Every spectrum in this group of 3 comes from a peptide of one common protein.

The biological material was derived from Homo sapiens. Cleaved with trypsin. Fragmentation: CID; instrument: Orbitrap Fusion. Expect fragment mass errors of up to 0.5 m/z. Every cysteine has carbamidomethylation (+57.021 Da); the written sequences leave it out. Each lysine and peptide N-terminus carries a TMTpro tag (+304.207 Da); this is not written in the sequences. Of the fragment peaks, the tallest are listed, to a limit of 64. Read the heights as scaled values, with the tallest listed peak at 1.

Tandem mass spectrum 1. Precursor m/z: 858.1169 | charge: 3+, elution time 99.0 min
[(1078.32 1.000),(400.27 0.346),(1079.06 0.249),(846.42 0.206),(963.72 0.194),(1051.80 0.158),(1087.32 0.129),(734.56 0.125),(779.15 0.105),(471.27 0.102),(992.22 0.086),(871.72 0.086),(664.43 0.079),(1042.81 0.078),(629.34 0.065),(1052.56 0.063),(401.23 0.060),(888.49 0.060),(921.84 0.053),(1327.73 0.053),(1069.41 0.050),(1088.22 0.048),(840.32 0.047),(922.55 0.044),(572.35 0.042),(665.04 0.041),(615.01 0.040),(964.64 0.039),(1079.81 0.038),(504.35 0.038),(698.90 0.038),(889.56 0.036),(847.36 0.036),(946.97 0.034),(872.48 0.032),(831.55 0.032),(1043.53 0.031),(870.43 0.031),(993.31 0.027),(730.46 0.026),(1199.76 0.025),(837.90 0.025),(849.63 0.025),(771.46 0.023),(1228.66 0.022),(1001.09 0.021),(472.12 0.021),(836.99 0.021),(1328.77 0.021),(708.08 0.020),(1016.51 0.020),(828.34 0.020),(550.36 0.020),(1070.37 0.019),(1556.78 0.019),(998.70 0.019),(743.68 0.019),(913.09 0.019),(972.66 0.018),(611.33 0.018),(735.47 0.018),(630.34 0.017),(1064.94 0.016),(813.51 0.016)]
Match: AGAPGIQEAEVSAAQGTTGTAPGAR, probability 99%
Marked peaks: 1078.32 = b21-H2O²⁺ | 400.27 = y4 | 963.72 = b18-H2O²⁺ | 1051.80 = b20²⁺ | 1087.32 = b21²⁺ | 734.56 = b13-H2O²⁺ | 779.15 = b14²⁺ | 471.27 = y5 | 992.22 = b19-H2O²⁺ | 871.72 = b16²⁺ | 629.34 = y7 | 401.23 = y4 M+1 | 888.49 = y10 | 1327.73 = b11 | 572.35 = y6 | 504.35 = b3 | 698.90 = b12-H2O²⁺ | 889.56 = y10 M+1 | 831.55 = y9 | 870.43 = y10-H2O | 730.46 = y8 | 1199.76 = b24²⁺ | 771.46 = b6 | 1228.66 = b10 | 1001.09 = b19²⁺ | 472.12 = y5 M+1 | 1328.77 = b11 M+1 | 708.08 = b12²⁺ | 1016.51 = y11 | 1556.78 = b14 | 630.34 = y7 M+1

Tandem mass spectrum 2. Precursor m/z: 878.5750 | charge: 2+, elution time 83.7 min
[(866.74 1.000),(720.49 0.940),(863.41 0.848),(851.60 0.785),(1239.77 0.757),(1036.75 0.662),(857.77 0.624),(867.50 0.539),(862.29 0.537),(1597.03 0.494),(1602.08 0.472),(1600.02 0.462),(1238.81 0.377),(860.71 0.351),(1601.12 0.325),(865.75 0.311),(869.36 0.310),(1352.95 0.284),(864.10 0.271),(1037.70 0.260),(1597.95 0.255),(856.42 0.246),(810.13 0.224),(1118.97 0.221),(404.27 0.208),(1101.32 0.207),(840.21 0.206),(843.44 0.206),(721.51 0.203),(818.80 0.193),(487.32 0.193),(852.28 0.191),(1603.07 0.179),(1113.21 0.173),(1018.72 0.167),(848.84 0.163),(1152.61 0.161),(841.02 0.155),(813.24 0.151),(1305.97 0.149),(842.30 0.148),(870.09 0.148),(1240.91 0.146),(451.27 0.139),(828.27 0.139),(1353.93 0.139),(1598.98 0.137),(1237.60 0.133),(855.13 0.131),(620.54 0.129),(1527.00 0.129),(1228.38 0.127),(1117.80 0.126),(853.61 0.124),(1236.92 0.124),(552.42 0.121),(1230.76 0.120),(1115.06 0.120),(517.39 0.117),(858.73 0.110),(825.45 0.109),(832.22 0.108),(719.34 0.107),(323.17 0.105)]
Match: VISKPATK, probability 99%
Marked peaks: 720.49 = y4 | 1239.77 = y6 | 1036.75 = b4 | 869.36 = precursor-H2O²⁺ | 1352.95 = y7 | 1037.70 = b4 M+1 | 404.27 = b1 | 721.51 = y4 M+1 | 1018.72 = b4-H2O | 1305.97 = b7 | 1240.91 = y6 M+1 | 451.27 = y1 | 1353.93 = y7 M+1 | 620.54 = y6²⁺ | 552.42 = y2 | 517.39 = b2

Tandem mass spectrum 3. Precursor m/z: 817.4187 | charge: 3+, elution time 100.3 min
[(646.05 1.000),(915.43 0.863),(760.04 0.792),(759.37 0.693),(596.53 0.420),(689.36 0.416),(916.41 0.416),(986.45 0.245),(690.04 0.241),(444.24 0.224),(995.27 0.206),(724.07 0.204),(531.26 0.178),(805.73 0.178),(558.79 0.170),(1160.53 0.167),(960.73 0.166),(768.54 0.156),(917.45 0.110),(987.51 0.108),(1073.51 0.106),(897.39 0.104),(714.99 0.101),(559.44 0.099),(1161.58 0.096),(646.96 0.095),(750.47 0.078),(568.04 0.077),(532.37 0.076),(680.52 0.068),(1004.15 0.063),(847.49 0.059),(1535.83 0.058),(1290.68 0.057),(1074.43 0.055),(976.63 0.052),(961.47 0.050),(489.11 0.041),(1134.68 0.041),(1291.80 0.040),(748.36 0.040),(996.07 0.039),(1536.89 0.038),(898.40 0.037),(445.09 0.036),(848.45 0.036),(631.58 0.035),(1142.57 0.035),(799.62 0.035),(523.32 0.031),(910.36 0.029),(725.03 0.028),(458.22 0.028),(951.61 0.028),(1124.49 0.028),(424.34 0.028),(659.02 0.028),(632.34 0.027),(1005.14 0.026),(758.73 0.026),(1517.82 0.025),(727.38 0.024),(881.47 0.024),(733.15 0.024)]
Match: LASTAVESAGVSSAPEGTSPGDR, probability 99%
Marked peaks: 646.05 = b11²⁺ | 915.43 = y9 | 759.37 = b14-H2O²⁺ | 596.53 = b10²⁺ | 689.36 = y7 | 916.41 = y9 M+1 | 986.45 = y10 | 444.24 = y4 | 995.27 = b19-H2O²⁺ | 724.07 = b13-H2O²⁺ | 531.26 = y5 | 1160.53 = y12 | 960.73 = b18²⁺ | 768.54 = b14²⁺ | 987.51 = y10 M+1 | 1073.51 = y11 | 897.39 = y9-H2O | 1161.58 = y12 M+1 | 532.37 = y5 M+1 | 680.52 = b12-H2O²⁺ | 1004.15 = b19²⁺ | 847.49 = b6 | 1535.83 = b14 | 1290.68 = b11 | 1074.43 = y11 M+1 | 976.63 = b7 | 1134.68 = b9 | 1291.80 = b11 M+1 | 748.36 = b5 | 1536.89 = b14 M+1 | 445.09 = y4 M+1 | 848.45 = b6 M+1 | 1142.57 = y12-H2O | 458.22 = y9²⁺ | 951.61 = b18-H2O²⁺ | 659.02 = y14²⁺ | 1517.82 = b14-H2O | 881.47 = b16²⁺ | 733.15 = b13²⁺

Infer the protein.
Coiled-coil domain-containing protein 8 (CCDC8, Q9H0W5).

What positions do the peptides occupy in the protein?
VISKPATK (26-33), LASTAVESAGVSSAPEGTSPGDR (226-248), AGAPGIQEAEVSAAQGTTGTAPGAR (446-470).

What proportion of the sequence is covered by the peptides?
56 of 538 residues (10%).